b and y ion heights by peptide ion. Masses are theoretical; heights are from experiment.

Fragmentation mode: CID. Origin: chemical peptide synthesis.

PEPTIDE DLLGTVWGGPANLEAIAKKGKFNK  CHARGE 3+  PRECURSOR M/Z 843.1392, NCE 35
261.156(1) [y_2]
297.174(4) [y_5 2+]
342.202(10) [b_3]
361.221(1) [y_6 2+]
399.224(9) [b_4]
408.224(6) [y_3]
425.269(1) [y_7 2+]
500.271(20) [b_5]
517.329(1) [y_9 2+]
536.319(12) [y_4]
593.341(12) [y_5]
599.340(37) [b_6]
617.369(1) [y_11 2+]
673.911(3) [y_12 2+]
721.436(15) [y_6]
766.451(5) [y_14 2+]
785.419(52) [b_7]
814.978(74) [y_15 2+]
849.531(4) [y_7]
871.999(499) [y_17 2+]
899.462(11) [b_9]
920.568(10) [y_8]
965.039(999) [y_18 2+]
968.039(5) [b_19 2+]
996.515(3) [b_10]
996.549(3) [b_20 2+]
1014.573(207) [y_19 2+]
1033.652(9) [y_9]
1060.597(5) [b_21 2+]
1065.097(82) [y_20 2+]
1067.552(3) [b_11]
1093.608(180) [y_21 2+]
1104.689(15) [y_10]
1150.150(23) [y_22 2+]
1181.595(2) [b_12]
1206.692(1) [y_23 2+]
1233.731(5) [y_11]
1294.679(1) [b_13]
1346.815(2) [y_12]
1423.722(1) [b_14]
1460.858(1) [y_13]
1494.759(1) [b_15]
1531.896(1) [y_14]
1678.880(1) [b_17]
1742.991(1) [y_17]

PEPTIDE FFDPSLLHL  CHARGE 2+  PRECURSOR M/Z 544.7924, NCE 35
269.161(26) [y_2]
295.144(312) [b_2]
340.211(16) [y_6 2+]
382.245(35) [y_3]
397.724(69) [y_7 2+]
410.171(484) [b_3]
471.258(11) [y_8 2+]
479.245(61) [b_8 2+]
495.329(12) [y_4]
507.224(8) [b_4]
582.361(29) [y_5]
594.256(5) [b_5]
679.414(719) [y_6]
707.340(23) [b_6]
794.441(999) [y_7]
820.424(22) [b_7]
941.509(41) [y_8]
957.483(3) [b_8]

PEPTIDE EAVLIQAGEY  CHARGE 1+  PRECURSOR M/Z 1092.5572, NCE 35
311.124(4) [y_2]
368.145(51) [y_3]
413.239(69) [b_4]
439.182(42) [y_4]
526.324(144) [b_5]
567.241(479) [y_5]
654.382(292) [b_6]
680.325(215) [y_6]
725.419(495) [b_7]
782.441(211) [b_8]
793.409(151) [y_7]
892.477(74) [y_8]
911.483(999) [b_9]
963.515(3) [y_9]

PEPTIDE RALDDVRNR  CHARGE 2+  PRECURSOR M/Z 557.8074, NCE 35
175.119(100) [y_1]
289.162(20) [y_2]
330.183(17) [y_5 2+]
341.230(8) [b_3]
413.730(25) [b_7 2+]
445.263(8) [y_3]
456.257(999) [b_4]
470.752(125) [b_8 2+]
479.757(601) [y_8 2+]
544.331(386) [y_4]
571.283(434) [b_5]
659.358(714) [y_5]
670.352(64) [b_6]
774.385(21) [y_6]
826.453(32) [b_7]
940.496(140) [b_8]
958.506(59) [y_8]